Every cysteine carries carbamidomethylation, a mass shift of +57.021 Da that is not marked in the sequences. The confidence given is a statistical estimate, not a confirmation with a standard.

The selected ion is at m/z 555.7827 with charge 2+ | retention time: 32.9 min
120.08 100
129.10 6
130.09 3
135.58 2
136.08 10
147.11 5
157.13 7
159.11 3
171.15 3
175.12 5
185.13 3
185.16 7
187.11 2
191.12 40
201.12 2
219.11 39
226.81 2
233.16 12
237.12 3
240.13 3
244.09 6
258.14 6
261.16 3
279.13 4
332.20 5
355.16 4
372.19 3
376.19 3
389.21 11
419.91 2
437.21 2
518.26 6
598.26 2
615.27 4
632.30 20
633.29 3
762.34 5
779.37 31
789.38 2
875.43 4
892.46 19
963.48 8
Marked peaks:
y1 +K	147.11
y3 +NQ	389.21
y4 +E	518.26
y5 +N	632.30
y6 +F	779.37
y7 +L	892.46
y8 +A	963.48
b2 +FA	219.11
b3 +L	332.20
y1-H2O	129.10
y1-NH3	130.09
y2-NH3	258.14
y3-NH3	372.19
y5-NH3	615.27
y6-NH3	762.34
y7-NH3	875.43
a2	191.12
int AL-CO	157.13
int AL	185.13
int LF-CO	233.16
int NE	244.09
int LF	261.16
imm. F	120.08
Proposed sequence: FALFNENQK (0.99)
Elemental formula: C51H75N13O15
Calculated mass: 1109.5506 Da
Precursor error: +0.3 ppm
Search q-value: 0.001

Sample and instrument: Sample organism: Olea europaea subsp. europaea. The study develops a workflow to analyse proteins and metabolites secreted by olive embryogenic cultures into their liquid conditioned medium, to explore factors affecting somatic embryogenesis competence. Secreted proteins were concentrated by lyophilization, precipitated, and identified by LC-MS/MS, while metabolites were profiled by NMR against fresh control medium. Proteolysis was carried out with trypsin. Analysis was carried out on Orbitrap Exploris 240.